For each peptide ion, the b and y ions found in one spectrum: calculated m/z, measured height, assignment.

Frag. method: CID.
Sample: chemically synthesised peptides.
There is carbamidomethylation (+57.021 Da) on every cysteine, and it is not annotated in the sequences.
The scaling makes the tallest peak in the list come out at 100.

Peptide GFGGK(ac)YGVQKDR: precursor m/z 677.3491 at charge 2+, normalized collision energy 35
{"mz": 1179.579, "i": 57} "b11"
{"mz": 1149.601, "i": 13} "y10"
{"mz": 1092.580, "i": 10} "y9"
{"mz": 1064.552, "i": 8} "b10"
{"mz": 1035.558, "i": 9} "y8"
{"mz": 936.457, "i": 4} "b9"
{"mz": 865.453, "i": 96} "y7"
{"mz": 808.399, "i": 13} "b8"
{"mz": 709.330, "i": 4} "b7"
{"mz": 702.389, "i": 82} "y6"
{"mz": 652.309, "i": 19} "b6"
{"mz": 648.838, "i": 24} "y11++"
{"mz": 645.368, "i": 61} "y5"
{"mz": 590.293, "i": 2} "b11++"
{"mz": 575.304, "i": 100} "y10++"
{"mz": 546.793, "i": 22} "y9++"
{"mz": 546.299, "i": 54} "y4"
{"mz": 518.283, "i": 77} "y8++"
{"mz": 489.246, "i": 24} "b5"
{"mz": 468.732, "i": 4} "b9++"
{"mz": 433.230, "i": 7} "y7++"
{"mz": 418.241, "i": 16} "y3"
{"mz": 404.703, "i": 3} "b8++"
{"mz": 355.169, "i": 2} "b7++"
{"mz": 351.698, "i": 3} "y6++"
{"mz": 319.140, "i": 3} "b4"
{"mz": 290.146, "i": 13} "y2"
{"mz": 262.119, "i": 5} "b3"
{"mz": 205.097, "i": 3} "b2"

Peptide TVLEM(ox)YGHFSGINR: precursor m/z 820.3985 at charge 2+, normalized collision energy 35
{"mz": 1465.678, "i": 6} "b13"
{"mz": 1439.674, "i": 6} "y12"
{"mz": 1351.635, "i": 13} "b12"
{"mz": 1326.590, "i": 13} "y11"
{"mz": 1197.547, "i": 19} "y10"
{"mz": 1181.530, "i": 10} "b10"
{"mz": 1094.498, "i": 26} "b9"
{"mz": 1050.512, "i": 48} "y9"
{"mz": 947.429, "i": 26} "b8"
{"mz": 887.448, "i": 61} "y8"
{"mz": 830.427, "i": 32} "y7"
{"mz": 810.370, "i": 13} "b7"
{"mz": 769.875, "i": 10} "y13++"
{"mz": 753.349, "i": 6} "b6"
{"mz": 720.340, "i": 100} "y12++"
{"mz": 693.368, "i": 58} "y6"
{"mz": 663.798, "i": 23} "y11++"
{"mz": 599.277, "i": 23} "y10++"
{"mz": 590.285, "i": 6} "b5"
{"mz": 547.752, "i": 6} "b9++"
{"mz": 546.299, "i": 45} "y5"
{"mz": 459.267, "i": 19} "y4"
{"mz": 443.250, "i": 3} "b4"
{"mz": 289.162, "i": 6} "y2"

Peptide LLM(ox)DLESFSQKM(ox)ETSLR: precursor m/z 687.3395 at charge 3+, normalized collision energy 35
{"mz": 973.964, "i": 6} "y16++"
{"mz": 917.422, "i": 100} "y15++"
{"mz": 886.908, "i": 2} "b15++"
{"mz": 843.904, "i": 28} "y14++"
{"mz": 818.396, "i": 13} "b7"
{"mz": 786.390, "i": 7} "y13++"
{"mz": 752.361, "i": 2} "y6"
{"mz": 731.364, "i": 2} "b6"
{"mz": 729.848, "i": 8} "y12++"
{"mz": 728.347, "i": 1} "b12++"
{"mz": 665.327, "i": 17} "y11++"
{"mz": 654.829, "i": 11} "b11++"
{"mz": 621.811, "i": 3} "y10++"
{"mz": 605.325, "i": 2} "y5"
{"mz": 602.322, "i": 4} "b5"
{"mz": 548.277, "i": 3} "y9++"
{"mz": 489.238, "i": 2} "b4"
{"mz": 476.283, "i": 2} "y4"
{"mz": 440.731, "i": 1} "y7++"
{"mz": 376.684, "i": 1} "y6++"
{"mz": 227.175, "i": 4} "b2"

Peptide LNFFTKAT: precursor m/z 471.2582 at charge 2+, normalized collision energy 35
{"mz": 828.425, "i": 8} "y7"
{"mz": 822.451, "i": 27} "b7"
{"mz": 751.414, "i": 10} "b6"
{"mz": 714.382, "i": 100} "y6"
{"mz": 623.319, "i": 4} "b5"
{"mz": 567.314, "i": 55} "y5"
{"mz": 522.271, "i": 6} "b4"
{"mz": 420.245, "i": 41} "y4"
{"mz": 414.716, "i": 3} "y7++"
{"mz": 411.729, "i": 8} "b7++"
{"mz": 376.211, "i": 7} "b6++"
{"mz": 375.203, "i": 30} "b3"
{"mz": 357.695, "i": 7} "y6++"
{"mz": 319.198, "i": 8} "y3"
{"mz": 228.134, "i": 60} "b2"
{"mz": 191.103, "i": 5} "y2"

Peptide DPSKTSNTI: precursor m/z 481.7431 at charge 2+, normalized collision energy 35
{"mz": 831.384, "i": 74} "b8"
{"mz": 750.399, "i": 53} "y7"
{"mz": 730.337, "i": 37} "b7"
{"mz": 663.367, "i": 16} "y6"
{"mz": 616.294, "i": 16} "b6"
{"mz": 535.272, "i": 26} "y5"
{"mz": 529.262, "i": 11} "b5"
{"mz": 434.225, "i": 11} "y4"
{"mz": 428.214, "i": 32} "b4"
{"mz": 424.230, "i": 37} "y8++"
{"mz": 416.196, "i": 100} "b8++"
{"mz": 347.193, "i": 11} "y3"
{"mz": 300.119, "i": 16} "b3"
{"mz": 233.150, "i": 26} "y2"
{"mz": 213.087, "i": 37} "b2"

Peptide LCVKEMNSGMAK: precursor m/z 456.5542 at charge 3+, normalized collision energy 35
{"mz": 867.370, "i": 5} "y8"
{"mz": 761.368, "i": 2} "b6"
{"mz": 738.327, "i": 2} "y7"
{"mz": 630.328, "i": 2} "b5"
{"mz": 627.786, "i": 54} "y11++"
{"mz": 611.275, "i": 3} "b11++"
{"mz": 607.287, "i": 5} "y6"
{"mz": 575.756, "i": 8} "b10++"
{"mz": 547.770, "i": 100} "y10++"
{"mz": 510.236, "i": 1} "b9++"
{"mz": 501.285, "i": 1} "b4"
{"mz": 498.236, "i": 13} "y9++"
{"mz": 493.244, "i": 8} "y5"
{"mz": 438.209, "i": 20} "b7++"
{"mz": 406.212, "i": 6} "y4"
{"mz": 381.188, "i": 4} "b6++"
{"mz": 373.190, "i": 3} "b3"
{"mz": 369.667, "i": 2} "y7++"
{"mz": 349.190, "i": 2} "y3"
{"mz": 274.122, "i": 15} "b2"
{"mz": 218.150, "i": 2} "y2"
{"mz": 175.099, "i": 1} "y3++"
{"mz": 147.113, "i": 2} "y1"

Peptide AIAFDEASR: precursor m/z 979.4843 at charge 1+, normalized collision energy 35
{"mz": 908.447, "i": 5} "y8"
{"mz": 805.373, "i": 5} "b8"
{"mz": 795.363, "i": 14} "y7"
{"mz": 724.326, "i": 6} "y6"
{"mz": 718.341, "i": 6} "b7"
{"mz": 647.304, "i": 4} "b6"
{"mz": 577.258, "i": 10} "y5"
{"mz": 518.261, "i": 4} "b5"
{"mz": 462.231, "i": 100} "y4"
{"mz": 333.188, "i": 14} "y3"

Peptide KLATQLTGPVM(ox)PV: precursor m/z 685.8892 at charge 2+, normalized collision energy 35
{"mz": 1156.639, "i": 100} "b11"
{"mz": 1129.592, "i": 1} "y11"
{"mz": 1058.555, "i": 3} "y10"
{"mz": 1009.604, "i": 23} "b10"
{"mz": 957.507, "i": 2} "y9"
{"mz": 829.449, "i": 5} "y8"
{"mz": 813.483, "i": 10} "b8"
{"mz": 756.461, "i": 19} "b7"
{"mz": 716.365, "i": 12} "y7"
{"mz": 655.414, "i": 15} "b6"
{"mz": 627.350, "i": 6} "b12++"
{"mz": 615.317, "i": 18} "y6"
{"mz": 578.823, "i": 17} "b11++"
{"mz": 558.296, "i": 8} "y5"
{"mz": 542.330, "i": 3} "b5"
{"mz": 505.306, "i": 1} "b10++"
{"mz": 414.271, "i": 2} "b4"
{"mz": 362.174, "i": 10} "y3"
{"mz": 313.223, "i": 1} "b3"
{"mz": 215.139, "i": 22} "y2"

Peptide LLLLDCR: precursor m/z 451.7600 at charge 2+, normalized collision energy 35
{"mz": 789.429, "i": 2} "y6"
{"mz": 676.345, "i": 100} "y5"
{"mz": 568.370, "i": 8} "b5"
{"mz": 563.261, "i": 35} "y4"
{"mz": 395.218, "i": 3} "y6++"
{"mz": 340.259, "i": 24} "b3"
{"mz": 338.676, "i": 12} "y5++"
{"mz": 335.150, "i": 32} "y2"
{"mz": 227.175, "i": 40} "b2"
{"mz": 175.119, "i": 1} "y1"

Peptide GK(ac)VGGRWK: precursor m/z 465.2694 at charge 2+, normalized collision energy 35
{"mz": 783.426, "i": 12} "b7"
{"mz": 702.405, "i": 86} "y6"
{"mz": 603.336, "i": 100} "y5"
{"mz": 597.347, "i": 8} "b6"
{"mz": 546.315, "i": 8} "y4"
{"mz": 489.293, "i": 2} "y3"
{"mz": 441.246, "i": 1} "b5"
{"mz": 436.759, "i": 12} "y7++"
{"mz": 392.217, "i": 5} "b7++"
{"mz": 384.224, "i": 2} "b4"
{"mz": 351.706, "i": 12} "y6++"
{"mz": 333.192, "i": 6} "y2"
{"mz": 327.203, "i": 22} "b3"
{"mz": 299.177, "i": 10} "b6++"
{"mz": 228.134, "i": 62} "b2"
{"mz": 147.113, "i": 3} "y1"

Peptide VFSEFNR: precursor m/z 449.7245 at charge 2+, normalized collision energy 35
{"mz": 799.373, "i": 5} "y6"
{"mz": 652.305, "i": 100} "y5"
{"mz": 565.273, "i": 6} "y4"
{"mz": 463.219, "i": 2} "b4"
{"mz": 436.230, "i": 9} "y3"
{"mz": 400.190, "i": 5} "y6++"
{"mz": 334.176, "i": 4} "b3"
{"mz": 326.656, "i": 2} "y5++"
{"mz": 289.162, "i": 2} "y2"
{"mz": 247.144, "i": 38} "b2"

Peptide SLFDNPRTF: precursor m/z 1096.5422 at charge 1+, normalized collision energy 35
{"mz": 931.463, "i": 9} "b8"
{"mz": 896.426, "i": 4} "y7"
{"mz": 830.416, "i": 14} "b7"
{"mz": 749.358, "i": 4} "y6"
{"mz": 634.331, "i": 100} "y5"
{"mz": 577.262, "i": 1} "b5"
{"mz": 520.288, "i": 18} "y4"
{"mz": 423.235, "i": 4} "y3"